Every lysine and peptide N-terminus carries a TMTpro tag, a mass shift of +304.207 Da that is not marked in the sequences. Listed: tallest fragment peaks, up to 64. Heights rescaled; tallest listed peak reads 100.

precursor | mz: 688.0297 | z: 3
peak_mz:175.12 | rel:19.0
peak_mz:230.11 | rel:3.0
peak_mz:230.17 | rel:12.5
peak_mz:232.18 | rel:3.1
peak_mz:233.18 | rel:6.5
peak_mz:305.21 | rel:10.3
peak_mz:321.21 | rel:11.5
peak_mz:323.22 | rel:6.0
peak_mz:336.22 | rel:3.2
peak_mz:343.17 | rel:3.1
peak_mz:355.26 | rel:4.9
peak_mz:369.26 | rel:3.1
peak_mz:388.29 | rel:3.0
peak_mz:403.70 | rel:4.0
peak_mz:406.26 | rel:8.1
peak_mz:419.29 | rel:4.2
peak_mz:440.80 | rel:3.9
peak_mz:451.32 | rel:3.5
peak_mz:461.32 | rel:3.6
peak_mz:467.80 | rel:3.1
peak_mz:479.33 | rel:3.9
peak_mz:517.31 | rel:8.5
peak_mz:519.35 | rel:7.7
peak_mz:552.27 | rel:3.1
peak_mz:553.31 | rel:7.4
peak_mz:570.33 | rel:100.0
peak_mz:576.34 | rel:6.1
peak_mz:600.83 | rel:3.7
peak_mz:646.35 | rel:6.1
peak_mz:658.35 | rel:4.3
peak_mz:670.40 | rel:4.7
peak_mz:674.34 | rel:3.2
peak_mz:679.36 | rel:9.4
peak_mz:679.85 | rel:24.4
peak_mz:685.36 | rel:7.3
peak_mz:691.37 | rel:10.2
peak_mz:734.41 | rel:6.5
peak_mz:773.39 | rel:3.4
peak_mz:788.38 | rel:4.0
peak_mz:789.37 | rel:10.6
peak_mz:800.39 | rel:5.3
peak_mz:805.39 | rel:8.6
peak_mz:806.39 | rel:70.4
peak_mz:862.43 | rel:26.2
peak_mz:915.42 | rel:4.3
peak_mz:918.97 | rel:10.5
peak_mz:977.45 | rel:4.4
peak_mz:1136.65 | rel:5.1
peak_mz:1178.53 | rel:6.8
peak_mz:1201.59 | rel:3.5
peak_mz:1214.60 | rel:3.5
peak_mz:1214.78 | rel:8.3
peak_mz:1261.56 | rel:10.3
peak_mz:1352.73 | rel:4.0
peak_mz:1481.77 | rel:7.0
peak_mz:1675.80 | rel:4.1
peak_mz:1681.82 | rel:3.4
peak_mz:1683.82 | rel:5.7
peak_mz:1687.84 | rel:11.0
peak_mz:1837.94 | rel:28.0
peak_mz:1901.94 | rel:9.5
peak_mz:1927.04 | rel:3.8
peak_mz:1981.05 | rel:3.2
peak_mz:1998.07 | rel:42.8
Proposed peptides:
1. KM(ox)NSDSEELTQR (confidence 90%)
Elemental formula: C72[13C]14H146N20[15N]4O31S; Monoisotopic mass: 2061.0658 Da; Explained intensity: 18%; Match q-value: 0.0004; Protein match: Utrophin (Utrn, E9Q6R7); Neutral mass: 2061.067 Da; Order taken from the database: N3-S4, S6-E7, L9-Q11
Identified fragments: [(175.12, "y(1)"), (305.21, "intact tag"), (369.26, "b(1)(2+)"), (517.31, "y(4)"), (600.83, "b(5)(2+)"), (646.35, "y(5)"), (773.39, "b(8)(2+)"), (862.43, "y(7)"), (977.45, "y(8)"), (1136.65, "b(5)-64"), (1178.53, "y(10)"), (1261.56, "y(11)-64"), (1352.73, "b(7)-64"), (1481.77, "b(8)-64")]

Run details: Source organism: Mus musculus. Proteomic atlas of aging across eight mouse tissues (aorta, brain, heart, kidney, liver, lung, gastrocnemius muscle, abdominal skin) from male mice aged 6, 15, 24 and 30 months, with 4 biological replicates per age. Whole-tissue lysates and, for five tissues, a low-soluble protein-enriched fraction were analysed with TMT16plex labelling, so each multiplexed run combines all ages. Experimental condition: strain: C57BL/6J; genotype: wild type; mixed in run: ages 6, 15, 24 and 30 months. enzyme=trypsin. Instrument for these spectra: Orbitrap Fusion Lumos.